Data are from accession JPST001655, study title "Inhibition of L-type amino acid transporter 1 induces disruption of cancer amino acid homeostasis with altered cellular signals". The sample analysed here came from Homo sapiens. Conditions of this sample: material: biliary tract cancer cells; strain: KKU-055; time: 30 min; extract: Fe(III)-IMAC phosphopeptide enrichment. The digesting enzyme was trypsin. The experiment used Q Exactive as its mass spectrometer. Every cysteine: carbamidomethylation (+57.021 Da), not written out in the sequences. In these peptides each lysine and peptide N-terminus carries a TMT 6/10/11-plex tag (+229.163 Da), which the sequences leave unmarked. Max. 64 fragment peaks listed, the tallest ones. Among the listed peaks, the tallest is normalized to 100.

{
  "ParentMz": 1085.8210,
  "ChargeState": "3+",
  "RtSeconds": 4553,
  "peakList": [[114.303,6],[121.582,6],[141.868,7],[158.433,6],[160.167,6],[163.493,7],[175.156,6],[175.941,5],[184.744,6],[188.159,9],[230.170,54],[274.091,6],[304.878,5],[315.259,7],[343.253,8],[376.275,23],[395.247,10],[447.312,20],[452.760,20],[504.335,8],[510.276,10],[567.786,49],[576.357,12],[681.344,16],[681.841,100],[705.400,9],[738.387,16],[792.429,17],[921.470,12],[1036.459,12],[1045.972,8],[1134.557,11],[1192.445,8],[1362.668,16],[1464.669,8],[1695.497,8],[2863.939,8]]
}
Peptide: SKDDDDIDLFGS(ph)DDEEESEEAK
ID confidence: 0.99
PTMs: phosphorylation on S12 | Elemental formula: C124[13C]12H211N27[15N]3O59P | Monoisotopic mass: 3254.4484 Da | Error: -2.2 ppm | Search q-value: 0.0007 | Neutral mass: 3254.441 Da
Labelled peaks: y1 at 376.275, y2 at 447.312, y3 at 576.357, y4 at 705.400, y5 at 792.429, y6 at 921.470, b3(2+) at 395.247, b4(2+) at 452.760, b5(2+) at 510.276, b6 at 1134.557, b6(2+) at 567.786, b8 at 1362.668, b8(2+) at 681.841, b9(2+) at 738.387, tag ion at 230.170